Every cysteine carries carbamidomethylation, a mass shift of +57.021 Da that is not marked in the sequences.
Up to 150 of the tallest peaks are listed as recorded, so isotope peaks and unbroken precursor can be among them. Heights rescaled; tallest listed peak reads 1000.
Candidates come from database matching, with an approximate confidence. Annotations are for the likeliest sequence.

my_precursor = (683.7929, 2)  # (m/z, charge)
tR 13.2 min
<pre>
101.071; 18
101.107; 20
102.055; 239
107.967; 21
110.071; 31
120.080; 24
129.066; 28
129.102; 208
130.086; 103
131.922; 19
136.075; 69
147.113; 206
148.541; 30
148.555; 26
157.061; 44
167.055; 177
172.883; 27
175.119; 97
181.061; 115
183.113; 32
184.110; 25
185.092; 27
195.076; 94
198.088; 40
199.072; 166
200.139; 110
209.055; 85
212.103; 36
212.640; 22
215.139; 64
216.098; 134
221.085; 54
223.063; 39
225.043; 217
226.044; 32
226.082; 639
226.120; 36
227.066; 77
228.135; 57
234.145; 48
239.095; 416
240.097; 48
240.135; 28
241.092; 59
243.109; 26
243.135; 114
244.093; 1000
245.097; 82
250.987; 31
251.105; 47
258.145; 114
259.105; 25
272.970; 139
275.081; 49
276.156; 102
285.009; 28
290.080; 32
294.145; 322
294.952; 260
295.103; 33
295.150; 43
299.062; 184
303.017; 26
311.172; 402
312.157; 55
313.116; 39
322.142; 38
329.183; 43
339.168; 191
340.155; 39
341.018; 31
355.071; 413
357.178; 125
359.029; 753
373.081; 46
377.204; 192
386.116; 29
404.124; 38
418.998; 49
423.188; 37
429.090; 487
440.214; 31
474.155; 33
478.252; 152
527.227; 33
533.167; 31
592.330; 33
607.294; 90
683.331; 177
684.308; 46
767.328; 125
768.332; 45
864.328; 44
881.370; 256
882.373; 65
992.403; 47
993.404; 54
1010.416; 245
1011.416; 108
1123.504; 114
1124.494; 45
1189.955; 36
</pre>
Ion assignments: 147.11 [y1 +K] | 276.16 [y2 +E] | 377.20 [y3 +T] | 478.25 [y4 +T] | 607.29 [y5 +E] | 767.33 [y6 +C] | 881.37 [y7 +N] | 1010.42 [y8 +E] | 1123.50 [y9 +I] | 244.09 [b2 +EN] | 357.18 [b3 +I] | 129.10 [y1-H2O] | 130.09 [y1-NH3] | 258.15 [y2-H2O] | 992.40 [y8-H2O] | 226.08 [b2-H2O] | 227.07 [b2-NH3] | 339.17 [b3-H2O] | 340.16 [b3-NH3] | 102.06 [a1] | 216.10 [a2] | 329.18 [a3] | 386.12 [internal ENC-H2O] | 404.12 [internal ENC] | 533.17 [internal ENCE] | 101.11 [imm. K] | 245.10 [b2 iso1] | 768.33 [y6 iso1] | 882.37 [y7 iso1] | 993.40 [y8-H2O iso1] | 1011.42 [y8 iso1]
Sequence: ENIENCETTEK
Estimated probability: 99%
Also possible: none
Mods: only the fixed ones
Calculated monoisotopic mass: 1365.5718 Da
Error: -0.4 ppm
Share of listed intensity explained: 43%
Bonds covered: 9 of 10
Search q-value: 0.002

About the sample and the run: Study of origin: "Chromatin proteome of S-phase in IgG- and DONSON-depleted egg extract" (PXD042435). In terms of species, the sample is from Xenopus laevis. Sample details: material: egg extract replicating chromatin; fraction: band 03. Proteins were cut into peptides with trypsin. MS instrument: Orbitrap Fusion Lumos.